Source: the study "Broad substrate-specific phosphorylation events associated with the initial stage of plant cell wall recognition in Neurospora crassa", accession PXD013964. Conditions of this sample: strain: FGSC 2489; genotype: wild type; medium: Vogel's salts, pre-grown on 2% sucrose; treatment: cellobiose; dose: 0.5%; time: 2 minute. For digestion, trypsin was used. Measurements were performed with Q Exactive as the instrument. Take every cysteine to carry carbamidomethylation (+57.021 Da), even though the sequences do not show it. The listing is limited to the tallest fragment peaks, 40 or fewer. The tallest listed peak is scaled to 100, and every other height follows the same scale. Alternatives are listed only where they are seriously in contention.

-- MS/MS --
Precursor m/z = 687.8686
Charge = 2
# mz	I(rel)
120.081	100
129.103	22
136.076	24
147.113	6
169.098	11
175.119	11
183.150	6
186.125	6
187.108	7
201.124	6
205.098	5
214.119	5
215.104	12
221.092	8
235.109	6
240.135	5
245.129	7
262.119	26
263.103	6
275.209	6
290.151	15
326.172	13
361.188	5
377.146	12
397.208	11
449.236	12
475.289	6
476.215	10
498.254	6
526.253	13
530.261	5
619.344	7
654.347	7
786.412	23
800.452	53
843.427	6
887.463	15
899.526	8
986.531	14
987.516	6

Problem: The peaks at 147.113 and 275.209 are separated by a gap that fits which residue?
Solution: The step is 128.096; lysine (K) has residue mass 128.095 and matches it.

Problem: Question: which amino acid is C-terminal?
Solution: K, lysine.

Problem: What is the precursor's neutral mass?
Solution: Computed: 1373.723 Da. Method: (m/z − 1.00728) × 2.

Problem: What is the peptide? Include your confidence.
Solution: VDFNVPLDAEKK - 99%

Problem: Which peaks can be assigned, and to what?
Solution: [(120.081, "F immonium"), (129.103, "y1-H2O"), (147.113, "y1"), (187.108, "a2"), (215.104, "b2"), (275.209, "y2"), (326.172, "PLD internal"), (361.188, "FNV internal"), (377.146, "DFN internal"), (397.208, "PLDA internal"), (475.289, "y4"), (476.215, "b4"), (526.253, "PLDAE internal"), (654.347, "PLDAEK internal"), (800.452, "y7"), (899.526, "y8")]

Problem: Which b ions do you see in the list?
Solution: b2 and b4.